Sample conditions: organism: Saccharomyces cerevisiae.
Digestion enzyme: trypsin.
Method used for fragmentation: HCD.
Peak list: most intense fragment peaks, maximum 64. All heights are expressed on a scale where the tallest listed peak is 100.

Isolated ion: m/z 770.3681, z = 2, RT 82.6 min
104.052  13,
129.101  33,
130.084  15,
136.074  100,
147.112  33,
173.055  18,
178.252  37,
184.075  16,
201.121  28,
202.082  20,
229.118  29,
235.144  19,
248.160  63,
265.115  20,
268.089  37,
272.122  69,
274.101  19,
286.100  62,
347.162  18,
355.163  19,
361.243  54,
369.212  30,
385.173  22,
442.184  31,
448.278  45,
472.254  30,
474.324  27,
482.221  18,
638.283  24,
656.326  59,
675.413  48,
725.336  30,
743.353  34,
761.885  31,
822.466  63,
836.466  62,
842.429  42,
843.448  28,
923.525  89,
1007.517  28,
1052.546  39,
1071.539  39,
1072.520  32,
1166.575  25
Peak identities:
* 147.11 = y1
* 248.16 = y2
* 361.24 = y3
* 474.32 = y4
* 675.41 = y6
* 822.47 = y7
* 923.53 = y8
* 1052.55 = y9
* 173.06 = b2
* 129.10 = y1-18
* 130.08 = y1-17
Interpretation: GDNSNETFSNILTK
Assignment confidence: confident
Modified residues: none; Precursor error: +0.2 ppm; Precursor neutral mass: 1538.722 Da; Order not shown by the fragments: G1-D2, N3-N5, S9-N10